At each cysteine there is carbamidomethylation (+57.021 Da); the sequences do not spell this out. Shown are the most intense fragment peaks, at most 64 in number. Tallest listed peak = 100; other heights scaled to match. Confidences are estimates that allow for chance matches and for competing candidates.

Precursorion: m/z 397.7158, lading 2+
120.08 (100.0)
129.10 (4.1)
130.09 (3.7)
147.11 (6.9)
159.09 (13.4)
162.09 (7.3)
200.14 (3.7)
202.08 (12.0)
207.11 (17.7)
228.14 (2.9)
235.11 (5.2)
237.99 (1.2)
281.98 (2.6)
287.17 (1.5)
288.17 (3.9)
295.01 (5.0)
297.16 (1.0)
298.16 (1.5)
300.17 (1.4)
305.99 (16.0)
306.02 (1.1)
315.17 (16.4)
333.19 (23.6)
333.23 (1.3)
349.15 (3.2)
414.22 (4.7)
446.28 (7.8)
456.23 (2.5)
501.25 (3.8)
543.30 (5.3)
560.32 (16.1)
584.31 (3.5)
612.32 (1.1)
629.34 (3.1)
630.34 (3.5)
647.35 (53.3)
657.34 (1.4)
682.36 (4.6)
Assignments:
147.11 y1+ +K
333.19 y2+ +W
446.28 y3+ +L
560.32 y4+ +N
647.35 y5+ +S
235.11 b2+ +FS
349.15 b3+ +N
129.10 y1-H2O+
130.09 y1-NH3+
543.30 y4-NH3+
629.34 y5-H2O+
207.11 a2+
200.14 int NL-CO
202.08 int SN
228.14 int NL
297.16 int SNL-H2O
300.17 int LW
315.17 int SNL
414.22 int NLW
501.25 int SNLW
120.08 F immonium
159.09 W immonium
Leading candidate: FSNLWK (0.98)
Monoisotopic mass: 793.4123 Da
Precursor error: +6.0 ppm
Precursor neutral mass: 793.417 Da

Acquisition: Species of origin: Homo sapiens. Fragmentation was carried out by HCD.